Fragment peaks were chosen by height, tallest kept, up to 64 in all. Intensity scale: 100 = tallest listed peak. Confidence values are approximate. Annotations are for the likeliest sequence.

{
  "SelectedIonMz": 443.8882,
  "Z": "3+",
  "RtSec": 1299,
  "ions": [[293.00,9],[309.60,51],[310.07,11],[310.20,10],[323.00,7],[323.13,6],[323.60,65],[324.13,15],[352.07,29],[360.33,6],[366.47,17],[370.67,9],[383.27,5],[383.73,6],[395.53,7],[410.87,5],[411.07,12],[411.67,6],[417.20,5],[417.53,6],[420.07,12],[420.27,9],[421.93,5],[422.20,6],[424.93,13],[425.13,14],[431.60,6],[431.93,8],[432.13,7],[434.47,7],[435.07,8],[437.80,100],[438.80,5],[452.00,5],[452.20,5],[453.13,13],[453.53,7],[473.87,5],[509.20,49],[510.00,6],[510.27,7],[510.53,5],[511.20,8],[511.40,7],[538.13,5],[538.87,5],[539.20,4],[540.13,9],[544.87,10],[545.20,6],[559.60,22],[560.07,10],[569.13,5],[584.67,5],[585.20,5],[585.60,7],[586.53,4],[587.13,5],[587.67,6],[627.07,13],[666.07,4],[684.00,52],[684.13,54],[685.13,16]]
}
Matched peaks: 323.60 b3^2+ | 352.07 b4^2+ | 411.07 y7^2+ | 425.13 y3 | 437.80 p-H2O^3+ | 452.20 b1 | 453.13 b6^2+ | 509.20 b2 | 510.00 b2 13C | 540.13 y4 | 627.07 y5 | 684.13 y6 | 685.13 y6 13C
Putative IDs: {"(+304.21)-FGHGSDYSR": "98%"}
PTMs: a TMTpro tag on the N-terminus
Elemental formula: C52[13C]7H85N15[15N]2O18
Calculated monoisotopic mass: 1328.6434 Da
Intensity explained: 45%
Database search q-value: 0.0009
Protein: SAFB-like transcription modulator (SLTM, Q9NWH9)
Measured neutral mass: 1328.643 Da
Stretches of unproven order: Y7-R9

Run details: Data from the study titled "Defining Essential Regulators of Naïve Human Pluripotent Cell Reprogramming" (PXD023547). organism=Homo sapiens. Experimental condition: material: pluripotent stem cell chromatin; extract: anti-PCGF3+5 chromatin immunoprecipitation (RIME). Proteolysis: trypsin. MS instrument: Orbitrap Fusion Lumos | fragmentation: CID. Fragment m/z values are accurate only to about 0.5.